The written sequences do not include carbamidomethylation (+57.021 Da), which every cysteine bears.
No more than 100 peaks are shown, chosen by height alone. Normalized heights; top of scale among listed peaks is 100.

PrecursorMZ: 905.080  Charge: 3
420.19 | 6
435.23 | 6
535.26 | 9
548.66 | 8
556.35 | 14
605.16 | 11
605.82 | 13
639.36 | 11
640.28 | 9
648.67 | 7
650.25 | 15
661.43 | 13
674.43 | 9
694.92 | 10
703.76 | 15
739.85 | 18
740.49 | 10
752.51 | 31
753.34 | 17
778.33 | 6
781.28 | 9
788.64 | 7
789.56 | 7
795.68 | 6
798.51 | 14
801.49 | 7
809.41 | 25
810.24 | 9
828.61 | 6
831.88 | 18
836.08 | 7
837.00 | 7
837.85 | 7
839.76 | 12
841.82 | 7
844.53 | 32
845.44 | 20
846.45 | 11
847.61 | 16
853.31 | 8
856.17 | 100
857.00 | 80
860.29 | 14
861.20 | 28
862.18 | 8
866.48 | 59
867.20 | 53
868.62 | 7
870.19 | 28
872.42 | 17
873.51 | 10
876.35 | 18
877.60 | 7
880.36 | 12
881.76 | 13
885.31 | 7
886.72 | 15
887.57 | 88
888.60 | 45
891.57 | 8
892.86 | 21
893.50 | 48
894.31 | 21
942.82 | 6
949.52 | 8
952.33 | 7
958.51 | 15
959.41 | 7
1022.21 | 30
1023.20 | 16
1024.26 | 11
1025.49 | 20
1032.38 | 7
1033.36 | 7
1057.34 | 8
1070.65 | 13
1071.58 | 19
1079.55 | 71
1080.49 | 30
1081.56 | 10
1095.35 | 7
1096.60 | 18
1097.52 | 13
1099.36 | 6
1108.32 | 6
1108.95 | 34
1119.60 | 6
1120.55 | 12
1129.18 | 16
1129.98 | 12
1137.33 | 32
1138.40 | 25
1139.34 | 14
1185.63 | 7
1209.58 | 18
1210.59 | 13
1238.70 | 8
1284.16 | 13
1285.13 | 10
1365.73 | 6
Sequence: ITEIVNQLNALS(ph)SLDEDQDDCIK
Confidence in the match: 70%
Alternatives: ITEIVNQLNALSS(ph)LDEDQDDCIK 30%
The doubt is over which residue is modified.
From protein: EH domain-binding protein 1 (Ehbp1, Q69ZW3)
Species: Mus musculus
Neutral mass: 2712.218 Da
Peak assignments under the best match:
y3: 420.19
y4: 535.26
y5: 650.25
y6: 778.33
y8: 1022.21
y9: 1137.33
y12^2: 752.51
y13^2: 809.41
y14^2: 844.53
y16^2: 958.51
y18^2: 1079.55
y19^2: 1129.18
y20^2: 1185.63
b5: 556.35
b7: 798.51
b9: 1025.49
b10: 1096.60
b11: 1209.58
b18^2: 1032.38
b22^2: 1284.16
y12-H3PO4^2: 703.76
b7-NH3: 781.28
b13-H3PO4: 1365.73
b14-H3PO4^2: 739.85
y7 or b8-H2O: 893.50
parent-H3PO4^3: 872.42
y8 M+1: 1023.20
b10 M+1: 1097.52
y9 M+1: 1138.40
b11 M+1: 1210.59

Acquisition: The sample was taken from Mus musculus. Experimental condition: material: hippocampus; time: 9 months of age; extract: TiO2-enriched phosphopeptides. Digestion protease: trypsin. The mass spectrometer used was LTQ Orbitrap Elite, with CID as the fragmentation method. Fragment tolerance: 0.5 m/z.